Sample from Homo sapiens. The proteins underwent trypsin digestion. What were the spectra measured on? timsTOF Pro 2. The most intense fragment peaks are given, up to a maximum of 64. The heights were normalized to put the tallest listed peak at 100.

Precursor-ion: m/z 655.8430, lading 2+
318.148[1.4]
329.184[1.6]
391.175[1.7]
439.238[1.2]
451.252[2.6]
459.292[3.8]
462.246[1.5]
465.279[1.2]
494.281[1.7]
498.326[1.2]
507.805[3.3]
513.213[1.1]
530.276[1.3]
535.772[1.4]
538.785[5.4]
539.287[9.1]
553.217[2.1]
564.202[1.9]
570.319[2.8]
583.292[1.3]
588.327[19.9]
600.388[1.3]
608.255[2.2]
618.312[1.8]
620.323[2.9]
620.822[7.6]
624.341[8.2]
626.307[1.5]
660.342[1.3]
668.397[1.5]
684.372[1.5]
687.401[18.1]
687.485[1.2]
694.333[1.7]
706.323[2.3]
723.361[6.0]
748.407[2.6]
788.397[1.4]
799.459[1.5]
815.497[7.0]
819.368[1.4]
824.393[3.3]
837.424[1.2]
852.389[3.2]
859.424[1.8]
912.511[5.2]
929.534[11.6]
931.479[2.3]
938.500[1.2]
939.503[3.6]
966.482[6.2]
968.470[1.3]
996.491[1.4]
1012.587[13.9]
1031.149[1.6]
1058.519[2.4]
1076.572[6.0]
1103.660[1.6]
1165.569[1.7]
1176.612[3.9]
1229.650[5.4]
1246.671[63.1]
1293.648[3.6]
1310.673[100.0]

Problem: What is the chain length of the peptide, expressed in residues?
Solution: Number of residues: 11.

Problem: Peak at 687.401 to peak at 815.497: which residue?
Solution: Observed 128.096, residue mass 128.095, matched to lysine (K).

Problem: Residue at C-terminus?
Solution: Lysine (K)

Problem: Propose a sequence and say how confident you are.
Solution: AYM(ox)NKVELQAK
Match probability: 0.99

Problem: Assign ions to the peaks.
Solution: 329.184 = y3-NH3 | 459.292 = y4 | 465.279 = y8(2+) | 530.276 = y9-NH3(2+) | 538.785 = y9(2+) | 570.319 = y5-H2O | 588.327 = y5 | 620.323 = y10(2+) | 687.401 = y6 | 706.323 = b6-NH3 | 815.497 = y7 | 824.393 = a7 | 852.389 = b7 | 912.511 = y8-NH3 | 929.534 = y8 | 1076.572 = y9 | 1310.673 = precursor